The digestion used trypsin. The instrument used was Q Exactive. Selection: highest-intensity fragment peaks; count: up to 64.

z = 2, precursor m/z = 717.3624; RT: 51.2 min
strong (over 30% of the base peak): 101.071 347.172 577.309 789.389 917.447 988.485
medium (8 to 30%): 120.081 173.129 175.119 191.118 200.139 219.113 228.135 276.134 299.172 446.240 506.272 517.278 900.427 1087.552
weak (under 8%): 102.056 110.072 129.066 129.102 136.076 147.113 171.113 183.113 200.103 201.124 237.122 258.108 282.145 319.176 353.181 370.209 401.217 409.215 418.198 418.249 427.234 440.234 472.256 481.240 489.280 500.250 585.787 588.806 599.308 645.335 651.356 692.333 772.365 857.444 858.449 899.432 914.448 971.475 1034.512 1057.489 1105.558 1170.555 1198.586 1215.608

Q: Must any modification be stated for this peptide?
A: The answer is no.

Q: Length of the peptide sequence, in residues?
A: The peptide has 13 residues.

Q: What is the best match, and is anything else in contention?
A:
* AFQVAQPDAPAYR | very strong, 99%

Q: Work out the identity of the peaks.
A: imm(Q) at 101.071; imm(F) at 120.081; imm(Y) at 136.076; int(VA) at 171.113; y1 at 175.119; a2 at 191.118; int(AQ) at 200.103; int(QV-CO) at 200.139; b2 at 219.113; int(QV) at 228.135; int(FQ) at 276.134; int(QVA) at 299.172; a3 at 319.176; b3 at 347.172; y3 at 409.215; b4 at 446.240; a5 at 489.280; b5-NH3 at 500.250; y4 at 506.272; b5 at 517.278; y5 at 577.309; y11-H2O 2+ at 599.308; b6 at 645.335; y6 at 692.333; y7-NH3 at 772.365; y7 at 789.389; y8-H2O at 899.432; y8-NH3 at 900.427; y8 at 917.447; y9 at 988.485; y10 at 1087.552; y11-NH3 at 1198.586; y11 at 1215.608